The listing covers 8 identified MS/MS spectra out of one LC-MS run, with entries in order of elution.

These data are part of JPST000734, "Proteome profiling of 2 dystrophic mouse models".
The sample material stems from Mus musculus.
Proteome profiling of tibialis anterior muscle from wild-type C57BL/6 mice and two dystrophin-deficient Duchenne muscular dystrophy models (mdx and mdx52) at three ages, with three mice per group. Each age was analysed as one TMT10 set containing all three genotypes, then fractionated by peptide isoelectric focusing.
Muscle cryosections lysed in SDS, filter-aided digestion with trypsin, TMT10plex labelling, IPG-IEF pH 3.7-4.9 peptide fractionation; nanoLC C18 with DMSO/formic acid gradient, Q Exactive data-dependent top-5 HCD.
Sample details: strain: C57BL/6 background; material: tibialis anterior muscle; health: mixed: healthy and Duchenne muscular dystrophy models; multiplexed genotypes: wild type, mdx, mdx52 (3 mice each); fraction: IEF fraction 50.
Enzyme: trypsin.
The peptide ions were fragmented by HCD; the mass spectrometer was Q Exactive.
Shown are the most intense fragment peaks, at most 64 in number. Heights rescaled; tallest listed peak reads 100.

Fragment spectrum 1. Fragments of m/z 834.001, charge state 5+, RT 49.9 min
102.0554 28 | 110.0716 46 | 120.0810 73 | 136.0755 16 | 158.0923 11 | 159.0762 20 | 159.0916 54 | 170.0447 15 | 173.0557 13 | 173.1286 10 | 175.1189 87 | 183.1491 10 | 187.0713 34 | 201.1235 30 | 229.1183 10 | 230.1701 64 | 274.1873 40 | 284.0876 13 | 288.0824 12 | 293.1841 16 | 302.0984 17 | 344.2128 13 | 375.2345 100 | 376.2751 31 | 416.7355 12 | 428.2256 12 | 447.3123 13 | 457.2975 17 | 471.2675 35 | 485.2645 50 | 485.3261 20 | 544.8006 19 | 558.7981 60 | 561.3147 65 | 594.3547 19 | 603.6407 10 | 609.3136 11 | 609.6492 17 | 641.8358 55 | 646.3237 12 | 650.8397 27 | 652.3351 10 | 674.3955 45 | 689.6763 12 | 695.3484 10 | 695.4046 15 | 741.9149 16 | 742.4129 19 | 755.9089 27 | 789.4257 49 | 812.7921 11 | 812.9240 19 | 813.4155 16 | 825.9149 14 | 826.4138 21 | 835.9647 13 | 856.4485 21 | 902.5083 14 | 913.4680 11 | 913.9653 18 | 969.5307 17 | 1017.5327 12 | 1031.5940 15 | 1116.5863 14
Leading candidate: (+229.16)-NLHTHHFPSPLSNNQEVSAFGEDGEGDDLDLWTVR isolated at M+3
Estimated probability: 98%
Interpreted peaks:
102.0554 28 "immonium E" | 110.0716 46 "immonium H" | 120.0810 73 "immonium F" | 136.0755 16 "n/a" | 158.0923 11 "y1-NH3" | 159.0762 20 "internal SA" | 159.0916 54 "immonium W" | 170.0447 15 "n/a" | 173.0557 13 "internal DG" | 173.1286 10 "internal LS-CO" | 175.1189 87 "y1" | 183.1491 10 "n/a" | 187.0713 34 "internal GE" | 201.1235 30 "internal LS" | 229.1183 10 "internal EV" | 230.1701 64 "cleaved tag" | 274.1873 40 "y2" | 284.0876 13 "internal GED-H2O" | 288.0824 12 "internal GDD" | 293.1841 16 "n/a" | 302.0984 17 "internal GED" | 344.2128 13 "b1" | 375.2345 100 "y3" | 376.2751 31 "n/a" | 416.7355 12 "b5++" | 428.2256 12 "n/a" | 447.3123 13 "n/a" | 457.2975 17 "b2" | 471.2675 35 "n/a" | 485.2645 50 "b6++" | 485.3261 20 "n/a" | 544.8006 19 "n/a" | 558.7981 60 "b7++" | 561.3147 65 "y4" | 594.3547 19 "b3" | 603.6407 10 "n/a" | 609.3136 11 "b14+++" | 609.6492 17 "b14+++ iso1" | 641.8358 55 "b9-H2O++" | 646.3237 12 "n/a" | 650.8397 27 "b9++" | 652.3351 10 "n/a" | 674.3955 45 "y5" | 689.6763 12 "n/a" | 695.3484 10 "n/a" | 695.4046 15 "b4" | 741.9149 16 "n/a" | 742.4129 19 "n/a" | 755.9089 27 "b11++" | 789.4257 49 "y6" | 812.7921 11 "n/a" | 812.9240 19 "n/a" | 813.4155 16 "n/a" | 825.9149 14 "n/a" | 826.4138 21 "n/a" | 835.9647 13 "n/a" | 856.4485 21 "b13++" | 902.5083 14 "y7" | 913.4680 11 "b14++" | 913.9653 18 "b14++ iso1" | 969.5307 17 "n/a" | 1017.5327 12 "y8" | 1031.5940 15 "n/a" | 1116.5863 14 "b7"

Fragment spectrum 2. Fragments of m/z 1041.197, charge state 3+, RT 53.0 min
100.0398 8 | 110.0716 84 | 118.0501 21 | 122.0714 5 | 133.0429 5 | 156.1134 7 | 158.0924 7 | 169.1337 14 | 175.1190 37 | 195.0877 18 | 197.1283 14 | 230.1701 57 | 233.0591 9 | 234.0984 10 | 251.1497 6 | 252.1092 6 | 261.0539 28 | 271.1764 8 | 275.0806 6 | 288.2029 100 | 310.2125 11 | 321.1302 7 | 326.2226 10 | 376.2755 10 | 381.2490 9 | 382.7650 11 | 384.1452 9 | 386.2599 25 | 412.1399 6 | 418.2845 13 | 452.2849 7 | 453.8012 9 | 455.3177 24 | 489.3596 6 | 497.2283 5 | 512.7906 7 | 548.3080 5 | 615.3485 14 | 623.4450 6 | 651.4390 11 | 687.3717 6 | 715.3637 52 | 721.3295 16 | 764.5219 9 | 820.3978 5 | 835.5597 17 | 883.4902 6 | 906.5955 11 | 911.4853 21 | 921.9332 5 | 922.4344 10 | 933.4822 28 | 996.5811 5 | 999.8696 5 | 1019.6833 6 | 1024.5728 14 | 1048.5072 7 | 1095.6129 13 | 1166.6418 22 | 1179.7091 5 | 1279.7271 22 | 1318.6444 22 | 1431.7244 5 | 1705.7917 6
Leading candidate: (+229.16)-C(+57.02)PK(+100.02)PVIAAIHGGC(+57.02)IGGGVDLVSAC(+57.02)DIR
Estimated probability: 90%
Interpreted peaks:
100.0398 8 "n/a" | 110.0716 84 "immonium H" | 118.0501 21 "n/a" | 122.0714 5 "n/a" | 133.0429 5 "immonium C(cam)" | 156.1134 7 "n/a" | 158.0924 7 "y1-NH3" | 169.1337 14 "internal PV-CO" | 175.1190 37 "y1" | 195.0877 18 "internal HG" | 197.1283 14 "internal PV" | 230.1701 57 "cleaved tag" | 233.0591 9 "n/a" | 234.0984 10 "n/a" | 251.1497 6 "internal IH" | 252.1092 6 "internal HGG" | 261.0539 28 "n/a" | 271.1764 8 "y2-NH3" | 275.0806 6 "internal GGC(+57.02)" | 288.2029 100 "y2" | 310.2125 11 "internal PVI" | 321.1302 7 "n/a" | 326.2226 10 "n/a" | 376.2755 10 "n/a" | 381.2490 9 "internal PVIA" | 382.7650 11 "n/a" | 384.1452 9 "n/a" | 386.2599 25 "n/a" | 412.1399 6 "internal HGGC(+57.02)" | 418.2845 13 "n/a" | 452.2849 7 "internal PVIAA" | 453.8012 9 "n/a" | 455.3177 24 "n/a" | 489.3596 6 "n/a" | 497.2283 5 "n/a" | 512.7906 7 "b6++" | 548.3080 5 "b7++" | 615.3485 14 "n/a" | 623.4450 6 "n/a" | 651.4390 11 "n/a" | 687.3717 6 "a3" | 715.3637 52 "b3" | 721.3295 16 "y6" | 764.5219 9 "n/a" | 820.3978 5 "y7" | 835.5597 17 "n/a" | 883.4902 6 "a5" | 906.5955 11 "n/a" | 911.4853 21 "b5" | 921.9332 5 "y18++" | 922.4344 10 "y18++ iso1" | 933.4822 28 "y8" | 996.5811 5 "a6" | 999.8696 5 "n/a" | 1019.6833 6 "n/a" | 1024.5728 14 "b6" | 1048.5072 7 "y9" | 1095.6129 13 "b7" | 1166.6418 22 "b8" | 1179.7091 5 "n/a" | 1279.7271 22 "b9" | 1318.6444 22 "y13" | 1431.7244 5 "y14" | 1705.7917 6 "y17"

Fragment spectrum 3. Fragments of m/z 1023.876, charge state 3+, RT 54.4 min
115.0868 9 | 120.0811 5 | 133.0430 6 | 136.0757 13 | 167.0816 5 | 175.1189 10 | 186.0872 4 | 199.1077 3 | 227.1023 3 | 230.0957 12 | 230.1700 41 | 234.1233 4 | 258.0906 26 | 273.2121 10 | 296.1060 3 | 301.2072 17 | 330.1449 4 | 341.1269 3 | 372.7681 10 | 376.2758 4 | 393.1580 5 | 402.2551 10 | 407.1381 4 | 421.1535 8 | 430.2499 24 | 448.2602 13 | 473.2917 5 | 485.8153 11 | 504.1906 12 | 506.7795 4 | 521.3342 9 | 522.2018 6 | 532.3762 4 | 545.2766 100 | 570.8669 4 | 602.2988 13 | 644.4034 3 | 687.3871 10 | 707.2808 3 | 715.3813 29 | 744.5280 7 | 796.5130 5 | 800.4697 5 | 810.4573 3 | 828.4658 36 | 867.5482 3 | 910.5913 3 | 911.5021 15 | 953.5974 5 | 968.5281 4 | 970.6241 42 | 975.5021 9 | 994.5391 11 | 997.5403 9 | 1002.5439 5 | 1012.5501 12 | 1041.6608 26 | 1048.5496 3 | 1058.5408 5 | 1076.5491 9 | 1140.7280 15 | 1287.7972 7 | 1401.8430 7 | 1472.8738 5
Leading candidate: (+229.16)-AEN(+0.98)GLLM(+15.99)TPC(+57.02)YTANFVAPEVLK(+229.16)R
Estimated probability: 99%
Interpreted peaks:
115.0868 9 "n/a" | 120.0811 5 "immonium F" | 133.0430 6 "immonium C(cam)" | 136.0757 13 "immonium Y" | 167.0816 5 "n/a" | 175.1189 10 "y1" | 186.0872 4 "internal AN" | 199.1077 3 "internal TP" | 227.1023 3 "internal PE" | 230.0957 12 "internal PC(+57.02)-CO" | 230.1700 41 "cleaved tag" | 234.1233 4 "n/a" | 258.0906 26 "internal PC(+57.02)" | 273.2121 10 "a1" | 296.1060 3 "n/a" | 301.2072 17 "b1" | 330.1449 4 "n/a" | 341.1269 3 "n/a" | 372.7681 10 "y4++" | 376.2758 4 "n/a" | 393.1580 5 "n/a" | 402.2551 10 "a2" | 407.1381 4 "n/a" | 421.1535 8 "internal PC(+57.02)Y" | 430.2499 24 "b2" | 448.2602 13 "n/a" | 473.2917 5 "n/a" | 485.8153 11 "y6++" | 504.1906 12 "n/a" | 506.7795 4 "n/a" | 521.3342 9 "y7++" | 522.2018 6 "internal TPC(+57.02)Y" | 532.3762 4 "y2" | 545.2766 100 "b3" | 570.8669 4 "y8++" | 602.2988 13 "b4" | 644.4034 3 "y9++" | 687.3871 10 "a5" | 707.2808 3 "internal PC(+57.02)YTAN" | 715.3813 29 "b5" | 744.5280 7 "y4" | 796.5130 5 "internal PEVLK(+229.16)" | 800.4697 5 "a6" | 810.4573 3 "b6-H2O" | 828.4658 36 "b6" | 867.5482 3 "n/a" | 910.5913 3 "n/a" | 911.5021 15 "b7-CH4SO" | 953.5974 5 "y6-NH3" | 968.5281 4 "n/a" | 970.6241 42 "y6" | 975.5021 9 "b7" | 994.5391 11 "n/a" | 997.5403 9 "y15++" | 1002.5439 5 "parent-CH4SO+++" | 1012.5501 12 "b8-CH4SO" | 1041.6608 26 "y7" | 1048.5496 3 "a8" | 1058.5408 5 "b8-H2O" | 1076.5491 9 "b8" | 1140.7280 15 "y8" | 1287.7972 7 "y9" | 1401.8430 7 "y10" | 1472.8738 5 "y11"

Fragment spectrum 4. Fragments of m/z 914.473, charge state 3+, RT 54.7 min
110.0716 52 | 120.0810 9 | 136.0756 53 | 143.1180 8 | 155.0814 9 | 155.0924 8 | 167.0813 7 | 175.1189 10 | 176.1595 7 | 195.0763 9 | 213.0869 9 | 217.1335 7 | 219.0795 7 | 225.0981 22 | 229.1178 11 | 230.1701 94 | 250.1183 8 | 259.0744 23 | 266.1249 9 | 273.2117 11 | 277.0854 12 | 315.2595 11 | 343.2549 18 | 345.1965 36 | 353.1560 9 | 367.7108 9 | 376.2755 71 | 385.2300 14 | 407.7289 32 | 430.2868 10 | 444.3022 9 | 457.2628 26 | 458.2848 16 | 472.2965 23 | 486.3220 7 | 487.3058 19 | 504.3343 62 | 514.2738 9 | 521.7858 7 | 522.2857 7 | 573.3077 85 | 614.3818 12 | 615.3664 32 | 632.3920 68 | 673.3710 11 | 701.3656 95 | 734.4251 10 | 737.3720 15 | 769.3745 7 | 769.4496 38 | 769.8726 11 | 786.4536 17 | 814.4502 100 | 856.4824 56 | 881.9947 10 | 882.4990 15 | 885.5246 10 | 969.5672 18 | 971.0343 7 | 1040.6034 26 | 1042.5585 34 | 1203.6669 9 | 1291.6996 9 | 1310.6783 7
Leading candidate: (+229.16)-DLDQLVEM(+15.99)ANYYALSHQQK(+229.16) isolated at M+1
Estimated probability: 99%
Interpreted peaks:
110.0716 52 "immonium H" | 120.0810 9 "n/a" | 136.0756 53 "immonium Y" | 143.1180 8 "n/a" | 155.0814 9 "n/a" | 155.0924 8 "n/a" | 167.0813 7 "n/a" | 175.1189 10 "n/a" | 176.1595 7 "n/a" | 195.0763 9 "n/a" | 213.0869 9 "n/a" | 217.1335 7 "n/a" | 219.0795 7 "internal M(+15.99)A" | 225.0981 22 "internal SH" | 229.1178 11 "internal LD" | 230.1701 94 "cleaved tag" | 250.1183 8 "n/a" | 259.0744 23 "internal EM(+15.99)-H2O" | 266.1249 9 "internal HQ" | 273.2117 11 "n/a" | 277.0854 12 "internal EM(+15.99)" | 315.2595 11 "n/a" | 343.2549 18 "n/a" | 345.1965 36 "b1" | 353.1560 9 "internal SHQ" | 367.7108 9 "n/a" | 376.2755 71 "y1" | 385.2300 14 "y4++" | 407.7289 32 "n/a" | 430.2868 10 "a2" | 444.3022 9 "n/a" | 457.2628 26 "n/a" | 458.2848 16 "b2" | 472.2965 23 "n/a" | 486.3220 7 "y2-H2O" | 487.3058 19 "y2-NH3" | 504.3343 62 "y2" | 514.2738 9 "n/a" | 521.7858 7 "n/a" | 522.2857 7 "n/a" | 573.3077 85 "b3" | 614.3818 12 "y3-H2O" | 615.3664 32 "y3-NH3" | 632.3920 68 "y3" | 673.3710 11 "a4" | 701.3656 95 "b4" | 734.4251 10 "n/a" | 737.3720 15 "n/a" | 769.3745 7 "n/a" | 769.4496 38 "y4" | 769.8726 11 "n/a" | 786.4536 17 "a5" | 814.4502 100 "b5" | 856.4824 56 "y5" | 881.9947 10 "n/a" | 882.4990 15 "n/a" | 885.5246 10 "n/a" | 969.5672 18 "y6" | 971.0343 7 "n/a" | 1040.6034 26 "y7" | 1042.5585 34 "b7" | 1203.6669 9 "y8" | 1291.6996 9 "n/a" | 1310.6783 7 "b10-CH4SO"

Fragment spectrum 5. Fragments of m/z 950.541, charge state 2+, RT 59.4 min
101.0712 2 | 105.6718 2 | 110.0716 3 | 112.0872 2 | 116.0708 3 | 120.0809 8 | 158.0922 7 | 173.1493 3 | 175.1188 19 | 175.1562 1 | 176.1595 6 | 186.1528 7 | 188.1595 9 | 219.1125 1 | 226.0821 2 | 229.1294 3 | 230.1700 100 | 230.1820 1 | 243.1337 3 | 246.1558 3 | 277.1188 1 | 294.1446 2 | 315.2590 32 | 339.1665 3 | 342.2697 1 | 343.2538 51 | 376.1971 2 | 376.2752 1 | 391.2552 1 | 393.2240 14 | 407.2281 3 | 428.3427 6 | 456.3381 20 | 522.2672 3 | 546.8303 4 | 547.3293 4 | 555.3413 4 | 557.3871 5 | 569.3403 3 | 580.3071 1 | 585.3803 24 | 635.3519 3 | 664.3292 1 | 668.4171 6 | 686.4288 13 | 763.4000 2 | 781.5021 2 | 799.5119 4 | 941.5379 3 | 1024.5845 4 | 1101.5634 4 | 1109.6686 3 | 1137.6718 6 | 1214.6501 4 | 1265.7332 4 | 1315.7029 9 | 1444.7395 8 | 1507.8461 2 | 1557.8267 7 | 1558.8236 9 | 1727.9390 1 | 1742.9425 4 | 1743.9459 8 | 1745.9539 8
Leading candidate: (+229.16)-LLETID(-18.01)QLQLEFAR
Estimated probability: 90%
Interpreted peaks:
101.0712 2 "immonium Q" | 105.6718 2 "n/a" | 110.0716 3 "n/a" | 112.0872 2 "immonium R-NH3" | 116.0708 3 "n/a" | 120.0809 8 "immonium F" | 158.0922 7 "y1-NH3" | 173.1493 3 "n/a" | 175.1188 19 "y1" | 175.1562 1 "n/a" | 176.1595 6 "n/a" | 186.1528 7 "n/a" | 188.1595 9 "n/a" | 219.1125 1 "internal FA" | 226.0821 2 "internal D(-18.01)Q" | 229.1294 3 "y2-NH3" | 230.1700 100 "cleaved tag" | 230.1820 1 "n/a" | 243.1337 3 "internal LE" | 246.1558 3 "y2" | 277.1188 1 "internal EF" | 294.1446 2 "n/a" | 315.2590 32 "a1" | 339.1665 3 "internal ID(-18.01)Q" | 342.2697 1 "n/a" | 343.2538 51 "b1" | 376.1971 2 "y3-NH3" | 376.2752 1 "n/a" | 391.2552 1 "n/a" | 393.2240 14 "y3" | 407.2281 3 "n/a" | 428.3427 6 "a2" | 456.3381 20 "b2" | 522.2672 3 "y4" | 546.8303 4 "n/a" | 547.3293 4 "n/a" | 555.3413 4 "n/a" | 557.3871 5 "a3" | 569.3403 3 "n/a" | 580.3071 1 "n/a" | 585.3803 24 "b3" | 635.3519 3 "y5" | 664.3292 1 "n/a" | 668.4171 6 "b4-H2O" | 686.4288 13 "b4" | 763.4000 2 "n/a" | 781.5021 2 "b5-H2O" | 799.5119 4 "b5" | 941.5379 3 "parent-H2O++" | 1024.5845 4 "b7" | 1101.5634 4 "y9" | 1109.6686 3 "a8" | 1137.6718 6 "b8" | 1214.6501 4 "y10" | 1265.7332 4 "b9" | 1315.7029 9 "y11" | 1444.7395 8 "y12" | 1507.8461 2 "b11" | 1557.8267 7 "y13" | 1558.8236 9 "y13 iso1" | 1727.9390 1 "n/a" | 1742.9425 4 "n/a" | 1743.9459 8 "n/a" | 1745.9539 8 "n/a"

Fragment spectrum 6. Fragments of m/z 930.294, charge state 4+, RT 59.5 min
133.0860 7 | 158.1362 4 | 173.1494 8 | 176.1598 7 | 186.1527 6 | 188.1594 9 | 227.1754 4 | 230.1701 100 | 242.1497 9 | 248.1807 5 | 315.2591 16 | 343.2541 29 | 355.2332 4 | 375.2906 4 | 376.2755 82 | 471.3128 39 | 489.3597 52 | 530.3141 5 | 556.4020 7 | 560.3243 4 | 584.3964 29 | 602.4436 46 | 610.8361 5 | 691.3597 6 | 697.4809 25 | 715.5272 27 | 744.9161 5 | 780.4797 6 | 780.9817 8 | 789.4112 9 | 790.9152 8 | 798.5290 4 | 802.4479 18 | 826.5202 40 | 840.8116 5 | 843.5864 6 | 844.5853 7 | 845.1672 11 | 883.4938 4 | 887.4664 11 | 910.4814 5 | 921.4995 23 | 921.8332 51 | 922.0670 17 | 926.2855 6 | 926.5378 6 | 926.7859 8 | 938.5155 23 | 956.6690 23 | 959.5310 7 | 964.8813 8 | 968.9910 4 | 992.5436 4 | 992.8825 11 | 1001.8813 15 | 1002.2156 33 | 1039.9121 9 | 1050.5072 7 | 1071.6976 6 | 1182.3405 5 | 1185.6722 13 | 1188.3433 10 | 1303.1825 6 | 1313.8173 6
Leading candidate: (+229.16)-LQLLEPFDK(+229.16)W(+31.99)DGK(+229.16)DLEDLQILIK(+229.16)
Estimated probability: 85%
Interpreted peaks:
133.0860 7 "n/a" | 158.1362 4 "n/a" | 173.1494 8 "n/a" | 176.1598 7 "n/a" | 186.1527 6 "n/a" | 188.1594 9 "n/a" | 227.1754 4 "internal LL" | 230.1701 100 "cleaved tag" | 242.1497 9 "internal QL" | 248.1807 5 "n/a" | 315.2591 16 "a1" | 343.2541 29 "b1" | 355.2332 4 "internal QLL" | 375.2906 4 "n/a" | 376.2755 82 "y1" | 471.3128 39 "b2" | 489.3597 52 "y2" | 530.3141 5 "internal DGK(+229.16)" | 556.4020 7 "a3" | 560.3243 4 "n/a" | 584.3964 29 "b3" | 602.4436 46 "y3" | 610.8361 5 "n/a" | 691.3597 6 "internal DK(+229.16)W(+31.99)" | 697.4809 25 "b4" | 715.5272 27 "y4" | 744.9161 5 "n/a" | 780.4797 6 "n/a" | 780.9817 8 "n/a" | 789.4112 9 "n/a" | 790.9152 8 "n/a" | 798.5290 4 "a5" | 802.4479 18 "b14+++" | 826.5202 40 "b5" | 840.8116 5 "n/a" | 843.5864 6 "y5" | 844.5853 7 "n/a" | 845.1672 11 "y15+++" | 883.4938 4 "n/a" | 887.4664 11 "n/a" | 910.4814 5 "n/a" | 921.4995 23 "b17+++" | 921.8332 51 "b17+++ iso1" | 922.0670 17 "y12++" | 926.2855 6 "n/a" | 926.5378 6 "n/a" | 926.7859 8 "n/a" | 938.5155 23 "b11++" | 956.6690 23 "y6" | 959.5310 7 "n/a" | 964.8813 8 "y18+++" | 968.9910 4 "n/a" | 992.5436 4 "n/a" | 992.8825 11 "n/a" | 1001.8813 15 "b19+++" | 1002.2156 33 "b19+++ iso1" | 1039.9121 9 "n/a" | 1050.5072 7 "internal PFDK(+229.16)W(+31.99)D" | 1071.6976 6 "y7" | 1182.3405 5 "n/a" | 1185.6722 13 "b8" | 1188.3433 10 "n/a" | 1303.1825 6 "n/a" | 1313.8173 6 "y9"

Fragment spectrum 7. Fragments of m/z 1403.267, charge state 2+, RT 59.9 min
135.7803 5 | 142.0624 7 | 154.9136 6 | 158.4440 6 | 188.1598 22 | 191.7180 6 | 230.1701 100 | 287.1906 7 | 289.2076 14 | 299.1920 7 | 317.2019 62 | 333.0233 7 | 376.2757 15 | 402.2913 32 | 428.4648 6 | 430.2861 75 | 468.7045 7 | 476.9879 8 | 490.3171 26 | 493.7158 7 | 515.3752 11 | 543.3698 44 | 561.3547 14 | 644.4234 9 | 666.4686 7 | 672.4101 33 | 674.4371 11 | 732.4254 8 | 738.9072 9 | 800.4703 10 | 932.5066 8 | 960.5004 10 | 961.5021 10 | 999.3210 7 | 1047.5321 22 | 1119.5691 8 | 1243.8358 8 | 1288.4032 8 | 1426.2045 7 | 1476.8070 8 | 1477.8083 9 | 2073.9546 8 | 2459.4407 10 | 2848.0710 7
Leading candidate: (+229.16)-SLIEQC(+57.02)SAPLPPSIFMELANK(+229.16) isolated at M+2
Estimated probability: 99%
Interpreted peaks:
135.7803 5 "n/a" | 142.0624 7 "n/a" | 154.9136 6 "n/a" | 158.4440 6 "n/a" | 188.1598 22 "n/a" | 191.7180 6 "n/a" | 230.1701 100 "cleaved tag" | 287.1906 7 "n/a" | 289.2076 14 "a1" | 299.1920 7 "n/a" | 317.2019 62 "b1" | 333.0233 7 "n/a" | 376.2757 15 "y1" | 402.2913 32 "a2" | 428.4648 6 "n/a" | 430.2861 75 "b2" | 468.7045 7 "n/a" | 476.9879 8 "n/a" | 490.3171 26 "y2" | 493.7158 7 "n/a" | 515.3752 11 "a3" | 543.3698 44 "b3" | 561.3547 14 "y3" | 644.4234 9 "n/a" | 666.4686 7 "n/a" | 672.4101 33 "b4" | 674.4371 11 "y4" | 732.4254 8 "n/a" | 738.9072 9 "n/a" | 800.4703 10 "b5" | 932.5066 8 "a6" | 960.5004 10 "b6" | 961.5021 10 "b6 iso1" | 999.3210 7 "n/a" | 1047.5321 22 "b7" | 1119.5691 8 "n/a" | 1243.8358 8 "n/a" | 1288.4032 8 "n/a" | 1426.2045 7 "n/a" | 1476.8070 8 "n/a" | 1477.8083 9 "n/a" | 2073.9546 8 "n/a" | 2459.4407 10 "n/a" | 2848.0710 7 "n/a"

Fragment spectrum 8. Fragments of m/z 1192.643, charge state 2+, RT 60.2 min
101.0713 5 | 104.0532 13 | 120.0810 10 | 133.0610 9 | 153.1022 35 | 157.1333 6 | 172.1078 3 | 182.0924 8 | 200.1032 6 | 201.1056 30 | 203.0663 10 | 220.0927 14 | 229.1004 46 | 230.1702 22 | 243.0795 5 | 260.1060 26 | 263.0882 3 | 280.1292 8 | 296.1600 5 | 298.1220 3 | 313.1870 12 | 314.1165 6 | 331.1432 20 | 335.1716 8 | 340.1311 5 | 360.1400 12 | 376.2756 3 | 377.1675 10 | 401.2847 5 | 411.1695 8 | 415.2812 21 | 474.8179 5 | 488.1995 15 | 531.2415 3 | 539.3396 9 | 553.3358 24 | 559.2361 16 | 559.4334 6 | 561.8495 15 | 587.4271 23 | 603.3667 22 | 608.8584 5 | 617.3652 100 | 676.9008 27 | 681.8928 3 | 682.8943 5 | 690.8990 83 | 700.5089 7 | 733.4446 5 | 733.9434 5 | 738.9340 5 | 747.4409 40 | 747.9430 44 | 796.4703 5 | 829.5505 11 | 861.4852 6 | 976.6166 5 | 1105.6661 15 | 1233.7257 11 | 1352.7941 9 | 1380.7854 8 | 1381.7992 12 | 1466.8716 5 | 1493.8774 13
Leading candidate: (+229.16)-K(+229.16)IEFEQFLPMMQAISN
Estimated probability: 99%
Interpreted peaks:
101.0713 5 "immonium Q" | 104.0532 13 "immonium M" | 120.0810 10 "immonium F" | 133.0610 9 "y1" | 153.1022 35 "n/a" | 157.1333 6 "n/a" | 172.1078 3 "n/a" | 182.0924 8 "n/a" | 200.1032 6 "n/a" | 201.1056 30 "n/a" | 203.0663 10 "y2-NH3" | 220.0927 14 "y2" | 229.1004 46 "n/a" | 230.1702 22 "cleaved tag" | 243.0795 5 "n/a" | 260.1060 26 "n/a" | 263.0882 3 "n/a" | 280.1292 8 "n/a" | 296.1600 5 "n/a" | 298.1220 3 "n/a" | 313.1870 12 "internal QAI" | 314.1165 6 "n/a" | 331.1432 20 "internal MQA" | 335.1716 8 "n/a" | 340.1311 5 "n/a" | 360.1400 12 "internal PMM" | 376.2756 3 "n/a" | 377.1675 10 "n/a" | 401.2847 5 "n/a" | 411.1695 8 "n/a" | 415.2812 21 "n/a" | 474.8179 5 "n/a" | 488.1995 15 "internal PMMQ" | 531.2415 3 "n/a" | 539.3396 9 "n/a" | 553.3358 24 "n/a" | 559.2361 16 "internal PMMQA" | 559.4334 6 "a1" | 561.8495 15 "n/a" | 587.4271 23 "b1" | 603.3667 22 "n/a" | 608.8584 5 "n/a" | 617.3652 100 "n/a" | 676.9008 27 "n/a" | 681.8928 3 "n/a" | 682.8943 5 "n/a" | 690.8990 83 "n/a" | 700.5089 7 "b2" | 733.4446 5 "n/a" | 733.9434 5 "n/a" | 738.9340 5 "b8-NH3++" | 747.4409 40 "b8++" | 747.9430 44 "b8++ iso1" | 796.4703 5 "n/a" | 829.5505 11 "b3" | 861.4852 6 "b10++" | 976.6166 5 "b4" | 1105.6661 15 "b5" | 1233.7257 11 "b6" | 1352.7941 9 "a7" | 1380.7854 8 "b7" | 1381.7992 12 "b7 iso1" | 1466.8716 5 "n/a" | 1493.8774 13 "b8"